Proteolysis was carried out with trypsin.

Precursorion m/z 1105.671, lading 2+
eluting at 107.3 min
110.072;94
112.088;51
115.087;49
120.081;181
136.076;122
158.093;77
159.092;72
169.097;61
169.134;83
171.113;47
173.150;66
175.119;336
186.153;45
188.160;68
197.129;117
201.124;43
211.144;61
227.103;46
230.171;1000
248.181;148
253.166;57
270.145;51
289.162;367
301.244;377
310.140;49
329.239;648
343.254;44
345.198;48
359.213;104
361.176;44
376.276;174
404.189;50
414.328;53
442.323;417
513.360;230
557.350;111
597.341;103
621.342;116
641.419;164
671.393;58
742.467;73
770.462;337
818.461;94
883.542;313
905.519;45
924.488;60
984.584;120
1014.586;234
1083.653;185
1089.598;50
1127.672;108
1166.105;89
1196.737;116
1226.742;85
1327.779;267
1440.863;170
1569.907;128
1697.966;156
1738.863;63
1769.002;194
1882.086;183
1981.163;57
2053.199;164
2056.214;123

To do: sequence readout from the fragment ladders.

Since the precursor at m/z 1105.671 has charge 2+, its neutral mass is 2209.327 Da.

Take water plus a proton (19.018) as the start and read the y series from the C-terminus:
y1 175.119: +156.101 = R
y 984.584: +809.465 = a gap that this step does not resolve
y 1083.653: +99.069 = V
y 1196.737: +113.084 = L/I
y 1440.863: +244.126 = a gap consistent with F + P, or L/I + M
y 1569.907: +129.044 = E
y 1697.966: +128.059 = Q
y 1769.002: +71.036 = A
y 1882.086: +113.084 = L/I
Subtract the last y ion from the whole peptide (MH+): 328.25 = V with the terminal +229.16

The b-ion series, read from the N-terminus, with a start of 1.007 (one proton):
b1 329.239: +328.232 = V with the terminal +229.16
b2 442.323: +113.084 = L/I
b3 513.360: +71.037 = A
b4 641.419: +128.059 = Q
b5 770.462: +129.043 = E
b6 883.542: +113.080 = L/I
b7 1014.586: +131.044 = M
b8 1127.672: +113.086 = L/I
b9 1226.742: +99.070 = V
b10 1327.779: +101.037 = T

Given the precursor mass, the b ion at 1327.779 and the y ion at 175.119 break bonds that are 708.44 apart: a gap that this step does not resolve

Reading, N- to C-terminus: (tmt)-VLAQELMLVT<708.44>R (unresolved stretches are given as masses). Mass does not tell L from I, so L stands for either.

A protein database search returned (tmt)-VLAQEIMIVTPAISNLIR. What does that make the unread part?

708.44: PAISNLI, 708.417 by calculation
Its calculated mass is 2209.307 Da, and the precursor gives 2209.327.

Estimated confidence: 90%
Labelled peaks: 112.088 imm R-NH3; 158.093 y1-NH3; 169.097 internal PA; 175.119 y1; 201.124 internal VT; 230.171 tag ion; 270.145 internal TPA; 301.244 a1; 329.239 b1; 414.328 a2; 442.323 b2; 513.360 b3; 641.419 b4; 742.467 a5; 770.462 b5; 883.542 b6; 984.584 y9; 1014.586 b7; 1083.653 y10; 1127.672 b8; 1196.737 y11; 1226.742 b9; 1327.779 b10; 1440.863 y13; 1569.907 y14; 1697.966 y15; 1769.002 y16; 1882.086 y17